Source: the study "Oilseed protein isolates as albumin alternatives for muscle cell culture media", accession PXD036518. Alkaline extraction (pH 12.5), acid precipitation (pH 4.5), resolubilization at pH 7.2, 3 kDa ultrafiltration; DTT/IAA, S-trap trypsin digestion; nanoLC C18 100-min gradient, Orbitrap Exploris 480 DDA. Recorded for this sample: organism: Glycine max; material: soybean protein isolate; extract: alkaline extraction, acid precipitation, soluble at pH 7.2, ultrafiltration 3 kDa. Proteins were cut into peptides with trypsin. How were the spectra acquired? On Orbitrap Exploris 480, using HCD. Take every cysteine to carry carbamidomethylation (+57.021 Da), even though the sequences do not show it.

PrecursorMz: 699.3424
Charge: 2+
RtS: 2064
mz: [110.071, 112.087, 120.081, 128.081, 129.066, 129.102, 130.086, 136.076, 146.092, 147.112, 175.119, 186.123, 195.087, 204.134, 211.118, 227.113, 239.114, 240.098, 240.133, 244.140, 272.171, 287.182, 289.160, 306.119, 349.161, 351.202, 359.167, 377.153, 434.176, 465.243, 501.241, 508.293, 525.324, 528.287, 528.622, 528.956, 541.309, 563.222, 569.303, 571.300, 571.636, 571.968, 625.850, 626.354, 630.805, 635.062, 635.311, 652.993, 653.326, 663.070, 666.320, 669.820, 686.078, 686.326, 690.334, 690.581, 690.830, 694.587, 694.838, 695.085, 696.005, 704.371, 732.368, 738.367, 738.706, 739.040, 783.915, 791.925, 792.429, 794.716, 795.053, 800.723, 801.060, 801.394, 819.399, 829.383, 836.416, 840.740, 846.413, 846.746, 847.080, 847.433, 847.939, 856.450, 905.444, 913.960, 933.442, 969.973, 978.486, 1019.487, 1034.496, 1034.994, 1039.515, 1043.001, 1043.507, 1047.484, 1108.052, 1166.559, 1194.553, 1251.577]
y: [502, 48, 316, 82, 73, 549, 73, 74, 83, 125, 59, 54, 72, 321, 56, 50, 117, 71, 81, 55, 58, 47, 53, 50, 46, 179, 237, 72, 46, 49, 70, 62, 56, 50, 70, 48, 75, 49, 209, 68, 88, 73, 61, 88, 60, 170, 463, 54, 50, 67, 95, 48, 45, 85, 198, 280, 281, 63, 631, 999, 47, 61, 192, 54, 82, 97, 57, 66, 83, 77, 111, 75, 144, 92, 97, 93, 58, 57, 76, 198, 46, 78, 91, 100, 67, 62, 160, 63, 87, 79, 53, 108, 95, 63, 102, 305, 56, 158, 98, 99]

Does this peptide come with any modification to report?
Yes, specifically deamidation on N3.

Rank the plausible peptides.
SRN(deam)PIYSNNFGK 99%

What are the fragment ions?
147.11,y1
204.13,y2
351.20,y3
465.24,y4
666.32,y6
829.38,y7
1039.52,y9
244.14,b2
359.17,b3
569.30,b5
732.37,b6
819.40,b7
933.44,b8
1047.48,b9
1194.55,b10
1251.58,b11
129.10,y1-H2O
130.09,y1-NH3
186.12,y2-H2O
227.11,b2-NH3
801.39,b7-H2O
541.31,a5
704.37,a6
905.44,a8
1019.49,a9
1166.56,a10
690.33,precursor-H2O++
690.83,precursor-NH3++
112.09,imm. R-NH3
120.08,imm. F
136.08,imm. Y

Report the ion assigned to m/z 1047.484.
Peak m/z 1047.484 -> b9: the first 9 residues (SRNPIYSNN), charge 1+.